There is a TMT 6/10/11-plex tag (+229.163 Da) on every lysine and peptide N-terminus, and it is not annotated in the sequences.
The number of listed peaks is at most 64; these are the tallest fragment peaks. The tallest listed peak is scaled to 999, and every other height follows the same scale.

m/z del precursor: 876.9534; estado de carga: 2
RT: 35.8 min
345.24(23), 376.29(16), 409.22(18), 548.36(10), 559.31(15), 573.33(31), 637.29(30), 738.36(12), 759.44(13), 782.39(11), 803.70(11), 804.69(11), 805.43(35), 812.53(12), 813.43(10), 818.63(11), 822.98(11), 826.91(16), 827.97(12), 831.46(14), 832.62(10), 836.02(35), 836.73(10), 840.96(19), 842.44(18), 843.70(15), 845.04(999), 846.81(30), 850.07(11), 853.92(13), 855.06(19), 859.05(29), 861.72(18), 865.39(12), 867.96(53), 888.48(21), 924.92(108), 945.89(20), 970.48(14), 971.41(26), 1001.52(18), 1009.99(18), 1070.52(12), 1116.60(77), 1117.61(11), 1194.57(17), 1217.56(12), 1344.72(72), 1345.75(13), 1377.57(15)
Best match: TVQ(+0.98)SLEIDLDSM(+15.99)R
Estimated probability: 65%
Other possibilities: -
Matched peaks: y5 637.29 | b6 888.48 | b8 1116.60 | b10 1344.72 | p-18^2 867.96 | b8 13C 1117.61 | b10 13C 1345.75

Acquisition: Organism: Homo sapiens. The study examines which biological processes MYDGF regulates in lung cells, following its identification as a candidate regulator in EGFR wild-type lung adenocarcinoma. Cells from a normal lung fibroblast line, an EGFR wild-type and an EGFR-mutant adenocarcinoma line were treated with control or MYDGF siRNA and compared by TMT 6-plex proteomics. All six runs are strong cation exchange fractions of one pooled TMT mix. Enzymatic digestion was performed using trypsin. Which instrument and fragmentation? Orbitrap Fusion Lumos and CID. The fragment scans are low resolution (about ±0.5 m/z).